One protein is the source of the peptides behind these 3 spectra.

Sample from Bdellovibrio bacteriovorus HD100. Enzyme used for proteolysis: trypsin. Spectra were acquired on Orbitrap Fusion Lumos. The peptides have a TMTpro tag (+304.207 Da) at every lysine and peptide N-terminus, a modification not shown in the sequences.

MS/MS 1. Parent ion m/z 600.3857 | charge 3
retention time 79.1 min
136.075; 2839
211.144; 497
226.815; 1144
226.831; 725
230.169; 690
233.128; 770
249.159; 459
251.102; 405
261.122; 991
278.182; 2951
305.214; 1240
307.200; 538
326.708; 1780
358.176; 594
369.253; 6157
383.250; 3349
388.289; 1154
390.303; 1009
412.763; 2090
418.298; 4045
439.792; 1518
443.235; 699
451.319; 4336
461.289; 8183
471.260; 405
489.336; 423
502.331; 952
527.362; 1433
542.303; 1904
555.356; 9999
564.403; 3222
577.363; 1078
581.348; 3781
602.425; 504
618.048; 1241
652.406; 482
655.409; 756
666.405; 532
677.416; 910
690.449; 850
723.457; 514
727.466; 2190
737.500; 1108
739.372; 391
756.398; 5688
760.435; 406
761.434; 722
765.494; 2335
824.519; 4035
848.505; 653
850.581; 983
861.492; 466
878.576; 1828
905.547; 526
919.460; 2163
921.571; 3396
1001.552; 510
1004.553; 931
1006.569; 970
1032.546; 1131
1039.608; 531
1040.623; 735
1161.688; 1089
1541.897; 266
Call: LHPLLPPYIK (prob. 99%)
Peak identities:
451.32,y1
564.40,y2
727.47,y3
824.52,y4
412.76,y4++
921.57,y5
461.29,y5++
418.30,b1
555.36,b2
278.18,b2++
652.41,b3
326.71,b3++
765.49,b4
383.25,b4++
878.58,b5
439.79,b5++
390.30,a1
527.36,a2
737.50,a4
850.58,a5
211.14,internal PL
233.13,internal PY-CO
261.12,internal PY
358.18,internal PPY
471.26,internal LPPY
136.08,imm. Y
305.21,intact tag

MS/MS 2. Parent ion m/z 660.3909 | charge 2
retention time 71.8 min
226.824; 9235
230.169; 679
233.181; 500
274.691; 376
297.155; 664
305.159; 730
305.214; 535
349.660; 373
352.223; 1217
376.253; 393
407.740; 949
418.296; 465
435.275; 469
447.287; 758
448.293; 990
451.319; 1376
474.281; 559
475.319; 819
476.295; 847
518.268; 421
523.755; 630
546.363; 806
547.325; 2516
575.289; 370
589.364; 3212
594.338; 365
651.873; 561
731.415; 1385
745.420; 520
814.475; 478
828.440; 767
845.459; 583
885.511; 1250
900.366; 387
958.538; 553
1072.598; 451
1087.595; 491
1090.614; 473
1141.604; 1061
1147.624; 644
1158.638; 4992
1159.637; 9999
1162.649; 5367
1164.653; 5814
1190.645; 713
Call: GINPQAIFR (prob. 99%)
Peak identities:
435.28,y3
731.42,y6
845.46,y7
958.54,y8
475.32,b2
589.36,b3
814.48,b5
885.51,b6
305.16,y2-NH3
828.44,y7-NH3
651.87,prec-NH3++
305.21,intact tag

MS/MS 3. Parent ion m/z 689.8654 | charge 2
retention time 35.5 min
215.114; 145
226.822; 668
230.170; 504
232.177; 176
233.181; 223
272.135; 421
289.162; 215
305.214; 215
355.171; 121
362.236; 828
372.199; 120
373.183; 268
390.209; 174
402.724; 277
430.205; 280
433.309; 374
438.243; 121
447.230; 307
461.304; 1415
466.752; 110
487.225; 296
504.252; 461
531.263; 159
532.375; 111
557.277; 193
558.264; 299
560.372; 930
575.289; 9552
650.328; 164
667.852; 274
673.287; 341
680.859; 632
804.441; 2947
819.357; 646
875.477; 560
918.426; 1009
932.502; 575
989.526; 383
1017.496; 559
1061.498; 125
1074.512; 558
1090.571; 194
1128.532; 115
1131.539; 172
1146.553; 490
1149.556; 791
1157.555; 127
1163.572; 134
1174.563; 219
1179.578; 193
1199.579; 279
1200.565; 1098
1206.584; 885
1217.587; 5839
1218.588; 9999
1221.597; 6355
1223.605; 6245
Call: GVVEDAGGTGGR (prob. 99%)
Peak identities:
289.16,y3
390.21,y4
447.23,y5
504.25,y6
575.29,y7
819.36,y9
918.43,y10
1017.50,y11
362.24,b1
461.30,b2
560.37,b3
804.44,b5
875.48,b6
932.50,b7
989.53,b8
1090.57,b9
215.11,y2-NH3
272.14,y3-NH3
372.20,y4-H2O
373.18,y4-NH3
430.21,y5-NH3
487.23,y6-NH3
557.28,y7-H2O
558.26,y7-NH3
673.29,y8-NH3
433.31,a2
532.38,a3
680.86,prec-H2O++
305.21,intact tag

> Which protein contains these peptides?
Penicillin-binding protein 1A (mrcA, Q6MRC8).

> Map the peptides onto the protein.
GINPQAIFR (100-108), LHPLLPPYIK (375-384), GVVEDAGGTGGR (756-767).

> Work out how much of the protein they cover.
Sequence coverage: 31/898 residues, 3%.